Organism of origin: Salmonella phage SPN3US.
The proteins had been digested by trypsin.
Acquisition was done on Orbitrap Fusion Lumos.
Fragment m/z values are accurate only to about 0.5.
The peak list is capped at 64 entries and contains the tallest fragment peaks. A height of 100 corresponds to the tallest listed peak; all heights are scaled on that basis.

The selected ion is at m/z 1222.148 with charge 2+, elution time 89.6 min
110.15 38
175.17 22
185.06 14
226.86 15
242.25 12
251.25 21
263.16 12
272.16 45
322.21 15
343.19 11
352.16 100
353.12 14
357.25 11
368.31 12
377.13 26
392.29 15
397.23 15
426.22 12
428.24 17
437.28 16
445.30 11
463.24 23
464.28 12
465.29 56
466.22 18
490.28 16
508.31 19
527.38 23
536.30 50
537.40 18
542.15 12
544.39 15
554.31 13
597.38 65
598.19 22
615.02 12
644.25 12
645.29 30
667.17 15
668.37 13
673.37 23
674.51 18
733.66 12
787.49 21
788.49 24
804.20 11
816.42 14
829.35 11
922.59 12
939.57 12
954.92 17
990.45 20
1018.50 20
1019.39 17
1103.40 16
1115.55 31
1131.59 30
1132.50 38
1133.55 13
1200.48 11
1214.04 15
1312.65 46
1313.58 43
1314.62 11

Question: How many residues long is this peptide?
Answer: 21 residues in total.

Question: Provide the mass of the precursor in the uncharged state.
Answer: 2442.281 Da, i.e. (m/z − 1.00728) × 2.

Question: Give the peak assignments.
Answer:
175.17  y1
272.16  y2
597.38  y5
939.57  y8
1312.65  y11
1115.55  y19++
352.16  b3
465.29  b4
536.30  b5
673.37  b6
787.49  b7
1018.50  b9
1131.59  b10
437.28  a4
508.31  a5
645.29  a6
990.45  a9
110.15  immonium H
353.12  b3 isotope
466.22  b4 isotope
537.40  b5 isotope
598.19  y5 isotope
1019.39  b9 isotope
1313.58  y11 isotope

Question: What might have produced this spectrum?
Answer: TLHLAHNC[+57.0215]AIPFENLDVLLPR (99%)

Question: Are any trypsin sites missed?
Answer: Count: 0.

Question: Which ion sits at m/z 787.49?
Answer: The peak at m/z 787.49 is assigned to b7, which represents the first 7 residues (TLHLAHN), charge 1+.

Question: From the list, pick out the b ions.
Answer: b3, b4, b5, b6, b7, b9 and b10.

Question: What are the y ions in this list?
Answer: y1, y2, y5, y8, y11 and y19.